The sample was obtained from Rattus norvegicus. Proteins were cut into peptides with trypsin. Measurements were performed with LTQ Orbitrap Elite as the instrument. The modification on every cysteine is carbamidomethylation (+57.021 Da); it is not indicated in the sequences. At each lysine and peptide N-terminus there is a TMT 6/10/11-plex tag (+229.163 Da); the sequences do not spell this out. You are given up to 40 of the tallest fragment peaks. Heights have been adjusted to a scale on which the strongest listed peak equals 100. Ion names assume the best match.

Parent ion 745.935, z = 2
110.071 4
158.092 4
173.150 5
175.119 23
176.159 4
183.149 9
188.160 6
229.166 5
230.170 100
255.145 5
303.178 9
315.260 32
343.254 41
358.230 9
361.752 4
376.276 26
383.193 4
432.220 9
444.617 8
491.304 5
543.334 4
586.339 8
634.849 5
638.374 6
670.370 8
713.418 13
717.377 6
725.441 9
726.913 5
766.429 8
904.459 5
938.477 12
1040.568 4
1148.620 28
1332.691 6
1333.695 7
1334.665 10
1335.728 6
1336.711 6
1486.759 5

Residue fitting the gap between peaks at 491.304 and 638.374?
A gap of 147.070 fits phenylalanine (F), residue mass 147.068.

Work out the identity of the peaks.
376.276: y1; 491.304: y2; 638.374: y3; 766.429: y4; 938.477: y6; 1148.620: y8; 343.254: b1; 725.441: b5; 315.260: a1; 383.193: int PIGD; 230.170: cleaved tag

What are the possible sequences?
LPIGDQFDK - confident, 99%

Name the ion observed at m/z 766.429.
Peak m/z 766.429 -> y4: the last 4 residues (QFDK), charge 1+.

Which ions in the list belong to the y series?
y1, y2, y3, y4, y6 and y8.

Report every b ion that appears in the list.
b1 and b5.